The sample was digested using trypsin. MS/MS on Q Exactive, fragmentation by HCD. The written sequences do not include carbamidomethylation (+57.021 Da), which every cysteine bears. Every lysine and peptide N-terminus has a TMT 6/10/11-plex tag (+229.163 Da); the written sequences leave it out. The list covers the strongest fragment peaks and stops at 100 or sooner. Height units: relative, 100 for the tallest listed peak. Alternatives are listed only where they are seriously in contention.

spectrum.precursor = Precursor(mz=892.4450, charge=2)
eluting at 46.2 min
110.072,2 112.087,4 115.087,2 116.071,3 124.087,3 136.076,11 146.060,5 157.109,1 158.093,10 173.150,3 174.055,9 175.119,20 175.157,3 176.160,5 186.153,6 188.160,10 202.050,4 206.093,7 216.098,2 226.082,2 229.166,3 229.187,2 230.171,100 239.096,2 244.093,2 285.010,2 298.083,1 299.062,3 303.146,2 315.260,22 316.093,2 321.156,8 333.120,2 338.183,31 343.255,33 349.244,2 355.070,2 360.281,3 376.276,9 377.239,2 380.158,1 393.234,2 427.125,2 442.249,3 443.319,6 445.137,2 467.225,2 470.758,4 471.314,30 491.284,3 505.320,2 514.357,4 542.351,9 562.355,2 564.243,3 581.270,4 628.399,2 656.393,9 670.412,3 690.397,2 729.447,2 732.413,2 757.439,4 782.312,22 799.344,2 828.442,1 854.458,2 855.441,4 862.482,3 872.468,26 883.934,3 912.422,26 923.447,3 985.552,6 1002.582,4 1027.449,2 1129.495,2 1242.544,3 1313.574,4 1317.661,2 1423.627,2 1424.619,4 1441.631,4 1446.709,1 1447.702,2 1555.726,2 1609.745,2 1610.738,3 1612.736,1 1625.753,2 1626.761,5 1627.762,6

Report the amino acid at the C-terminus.
Arginine, written R.

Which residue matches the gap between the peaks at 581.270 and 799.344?
The observed gap, 218.074, agrees with the residue mass of tryptophan (W) with dioxidation, 218.069.

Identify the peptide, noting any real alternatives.
LQANTDLW[Dioxidation]NEYR (90%)

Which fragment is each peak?
cleaved tag at 230.17; b1 at 343.26; y2 at 338.18; b2 at 471.31; b6 at 872.47; y6 at 912.42; a1 at 315.26; y5-NH3 at 782.31; y1 at 175.12; imm Y at 136.08; y1-NH3 at 158.09; b4 at 656.39; b3 at 542.35; y2-NH3 at 321.16; a2 at 443.32; b7 at 985.55; imm R-NH3 at 112.09; a3 at 514.36; y11 at 1441.63; y4 at 581.27; y10 at 1313.57; b6-NH3 at 855.44; b5 at 757.44; y11-NH3 at 1424.62; prec-NH3++ at 883.93; y9 at 1242.54; y4-NH3 at 564.24; y7 at 1027.45; a4 at 628.40; internal W[Dioxidation]N at 333.12; b9 at 1317.66; a5 at 729.45; b6-H2O at 854.46; internal NE-H2O at 226.08; y11-H2O at 1423.63; internal NT at 216.10; b10 M+1 at 1447.70; y5 at 799.34; y3 at 467.23; internal NE at 244.09; b10 at 1446.71; y1-H2O at 157.11

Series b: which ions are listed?
b1, b2, b3, b4, b5, b6, b7, b9 and b10.

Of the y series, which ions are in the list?
y1, y2, y3, y4, y5, y6, y7, y9, y10 and y11.

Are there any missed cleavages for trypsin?
It has none.

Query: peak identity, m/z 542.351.
That's b3 at m/z 542.351, in other words the first 3 residues (LQA), charge 1+.